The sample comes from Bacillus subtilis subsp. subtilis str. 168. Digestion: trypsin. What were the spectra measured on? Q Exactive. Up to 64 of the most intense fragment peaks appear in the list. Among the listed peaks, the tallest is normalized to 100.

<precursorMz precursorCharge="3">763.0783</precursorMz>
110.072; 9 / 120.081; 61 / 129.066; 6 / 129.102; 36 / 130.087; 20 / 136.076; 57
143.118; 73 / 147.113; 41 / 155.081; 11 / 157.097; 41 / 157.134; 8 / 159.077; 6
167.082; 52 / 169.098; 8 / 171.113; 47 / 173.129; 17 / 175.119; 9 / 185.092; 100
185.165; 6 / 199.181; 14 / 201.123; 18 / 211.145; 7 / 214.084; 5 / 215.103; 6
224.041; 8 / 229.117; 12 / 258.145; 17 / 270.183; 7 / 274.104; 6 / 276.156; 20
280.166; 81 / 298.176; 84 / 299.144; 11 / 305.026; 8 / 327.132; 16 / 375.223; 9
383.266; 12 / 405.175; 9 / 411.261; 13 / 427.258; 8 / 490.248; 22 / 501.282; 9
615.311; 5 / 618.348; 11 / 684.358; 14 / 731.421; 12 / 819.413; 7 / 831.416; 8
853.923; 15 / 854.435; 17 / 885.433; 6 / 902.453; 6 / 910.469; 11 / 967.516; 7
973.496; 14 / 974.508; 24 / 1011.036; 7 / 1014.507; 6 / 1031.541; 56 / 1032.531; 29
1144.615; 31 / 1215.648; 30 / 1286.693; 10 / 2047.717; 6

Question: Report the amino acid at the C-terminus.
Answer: The residue is lysine (K).

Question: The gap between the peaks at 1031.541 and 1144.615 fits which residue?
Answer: Gap 113.074: leucine or isoleucine (L/I), residue mass 113.084.

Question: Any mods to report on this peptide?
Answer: No, none.

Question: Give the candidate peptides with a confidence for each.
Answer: VAPSILSADFAALGNEIKDVEK
Estimated confidence: 99%
Other contenders: none

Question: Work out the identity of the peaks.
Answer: internal-PSI (298.176) | internal-PSI-H2O (280.166) | a(2) (143.118) | Imm-F (120.081) | y(9) (1031.541) | b(2) (171.113) | y(1) (147.113) | y(1)-H2O (129.102) | y(10) (1144.615) | y(11) (1215.648) | y(8) (974.508) | y(4) (490.248) | y(1)-NH3 (130.087) | y(2) (276.156) | y(2)-H2O (258.145) | y(16) 2+ (853.923) | internal-PSIL (411.261) | y(6) (731.421) | y(5) (618.348) | y(17) 2+ (910.469) | y(12) (1286.693) | y(3) (375.223) | internal-ADFA (405.175) | y(9)-NH3 (1014.507) | internal-SAD (274.104)